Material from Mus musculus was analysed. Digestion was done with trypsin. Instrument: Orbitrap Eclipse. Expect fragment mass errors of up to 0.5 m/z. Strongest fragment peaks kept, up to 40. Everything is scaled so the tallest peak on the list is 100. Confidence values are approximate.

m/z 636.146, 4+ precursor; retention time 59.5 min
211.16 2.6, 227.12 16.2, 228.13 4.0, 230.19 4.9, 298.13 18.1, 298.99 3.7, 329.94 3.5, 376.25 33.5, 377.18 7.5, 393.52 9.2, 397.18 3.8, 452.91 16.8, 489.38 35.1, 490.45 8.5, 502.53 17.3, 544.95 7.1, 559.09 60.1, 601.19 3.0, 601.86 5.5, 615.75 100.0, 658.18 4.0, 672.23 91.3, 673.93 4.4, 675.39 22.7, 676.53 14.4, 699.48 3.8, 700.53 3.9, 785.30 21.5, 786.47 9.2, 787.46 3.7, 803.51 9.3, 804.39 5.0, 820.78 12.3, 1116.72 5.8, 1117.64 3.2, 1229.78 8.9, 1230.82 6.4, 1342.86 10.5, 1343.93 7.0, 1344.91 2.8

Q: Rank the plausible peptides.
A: (tmt)-TK(tmt)TDVLILPEAVQWIK(tmt) [confident]

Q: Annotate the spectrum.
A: 376.25 is y1 | 377.18 is y1 M+1 | 452.91 is b4^2 | 489.38 is y2 | 490.45 is y2 M+1 | 502.53 is b5^2 | 559.09 is b6^2 | 615.75 is b7^2 | 672.23 is b8^2 | 675.39 is y3 | 785.30 is b10^2 | 803.51 is y4 | 804.39 is y4 M+1 | 820.78 is b11^2 | 1116.72 is b6 | 1117.64 is b6 M+1 | 1229.78 is b7 | 1230.82 is b7 M+1 | 1342.86 is b8 | 1343.93 is b8 M+1

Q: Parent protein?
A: Endoplasmic reticulum aminopeptidase 1 (Erap1, Q9EQH2), residues 573 to 588.